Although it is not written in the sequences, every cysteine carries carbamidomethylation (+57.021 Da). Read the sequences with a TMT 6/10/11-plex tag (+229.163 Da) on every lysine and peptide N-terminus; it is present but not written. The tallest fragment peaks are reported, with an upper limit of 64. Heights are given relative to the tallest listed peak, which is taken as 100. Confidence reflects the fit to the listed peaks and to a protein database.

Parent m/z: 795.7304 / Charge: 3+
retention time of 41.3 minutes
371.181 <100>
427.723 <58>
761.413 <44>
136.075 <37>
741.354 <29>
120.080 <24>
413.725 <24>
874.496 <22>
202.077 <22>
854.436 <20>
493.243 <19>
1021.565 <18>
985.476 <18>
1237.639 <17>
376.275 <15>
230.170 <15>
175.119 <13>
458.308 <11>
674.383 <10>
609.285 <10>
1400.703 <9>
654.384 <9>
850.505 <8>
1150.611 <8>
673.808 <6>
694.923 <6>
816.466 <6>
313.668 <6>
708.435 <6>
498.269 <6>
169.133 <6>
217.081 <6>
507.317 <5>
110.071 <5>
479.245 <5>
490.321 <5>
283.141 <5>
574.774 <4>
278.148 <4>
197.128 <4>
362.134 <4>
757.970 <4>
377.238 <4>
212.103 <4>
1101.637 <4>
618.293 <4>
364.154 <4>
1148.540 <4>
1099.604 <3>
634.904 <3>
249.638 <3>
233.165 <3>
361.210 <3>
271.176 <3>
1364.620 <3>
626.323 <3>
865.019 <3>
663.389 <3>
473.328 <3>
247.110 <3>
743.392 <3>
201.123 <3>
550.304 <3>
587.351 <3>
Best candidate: MHGADLMYSEFISSEGLIR
Match probability: 99%
Alternatives: -
PTMs: only the fixed ones | Molecular formula: C102[13C]4H166N25[15N]O32S2 | Theoretical neutral mass: 2384.1707 Da | Precursor mass error: -0.6 ppm | Bonds covered: 16 of 18
What each peak is: 110.071 -> immonium H | 120.080 -> immonium F | 136.075 -> immonium Y | 175.119 -> y1 | 201.123 -> int. IS | 217.081 -> int. SE | 230.170 -> cleaved tag | 249.638 -> b2²⁺ | 271.176 -> y2-NH3 | 278.148 -> b3²⁺ | 313.668 -> b4²⁺ | 361.210 -> b1 | 371.181 -> b5²⁺ | 427.723 -> b6²⁺ | 458.308 -> y4 | 493.243 -> b7²⁺ | 498.269 -> b2 | 574.774 -> b8²⁺ | 587.351 -> y5 | 609.285 -> b9-H2O²⁺ | 618.293 -> b9²⁺ | 626.323 -> b4 | 673.808 -> b10-H2O²⁺ | 674.383 -> y6 | 741.354 -> b5 | 761.413 -> y7 | 854.436 -> b6 | 874.496 -> y8 | 985.476 -> b7 | 1021.565 -> y9 | 1148.540 -> b8 | 1150.611 -> y10 | 1237.639 -> y11 | 1364.620 -> b10 | 1400.703 -> y12

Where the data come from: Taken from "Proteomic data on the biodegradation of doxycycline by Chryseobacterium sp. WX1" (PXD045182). The sample was obtained from Chryseobacterium sp. P567. The sample: strain: WX1; material: cells; time: 24 h; medium: doxycycline degradation medium. Proteins were digested with trypsin. Acquisition: HCD on Orbitrap Exploris 480.